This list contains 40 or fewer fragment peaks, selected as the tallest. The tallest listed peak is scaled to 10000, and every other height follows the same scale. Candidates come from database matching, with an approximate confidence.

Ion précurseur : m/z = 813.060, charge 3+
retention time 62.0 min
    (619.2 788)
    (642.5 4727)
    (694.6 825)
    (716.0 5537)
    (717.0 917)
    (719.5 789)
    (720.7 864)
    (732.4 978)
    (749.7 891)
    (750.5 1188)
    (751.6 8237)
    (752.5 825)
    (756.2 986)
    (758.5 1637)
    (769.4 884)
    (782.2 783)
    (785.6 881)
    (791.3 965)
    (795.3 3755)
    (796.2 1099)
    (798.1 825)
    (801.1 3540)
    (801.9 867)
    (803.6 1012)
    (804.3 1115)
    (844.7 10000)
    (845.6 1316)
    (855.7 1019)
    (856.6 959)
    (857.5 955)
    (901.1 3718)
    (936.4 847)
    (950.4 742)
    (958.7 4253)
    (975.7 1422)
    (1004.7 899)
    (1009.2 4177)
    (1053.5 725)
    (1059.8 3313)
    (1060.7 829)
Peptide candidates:
* DGFTTDIWAM(ox)PVQRPYNPNAK 99%
PTMs: oxidation on M10 | Explained intensity: 61% | Bond coverage: 9 of 20 | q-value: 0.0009 | Precursor neutral mass: 2436.158 Da
Peak annotations:
619.2 b_6-H2O
642.5 y_11++
716.0 y_12++
732.4 b_7-H2O
750.5 b_7
751.6 y_13++
844.7 y_14++
901.1 y_15++
936.4 b_8
958.7 y_16++
1009.2 y_17++
1053.5 b_18++
1059.8 y_18++

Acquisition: Sample details: organism: groundwater microbial community; material: filtered groundwater biomass; setting: high-CO2 cold-water geyser groundwater; extract: SDS protein extract, in-gel tryptic digest. Enzyme: trypsin. Fragmentation by CID; spectra measured on LTQ Orbitrap Elite. Fragments were measured at unit resolution, so match them within 0.5 m/z.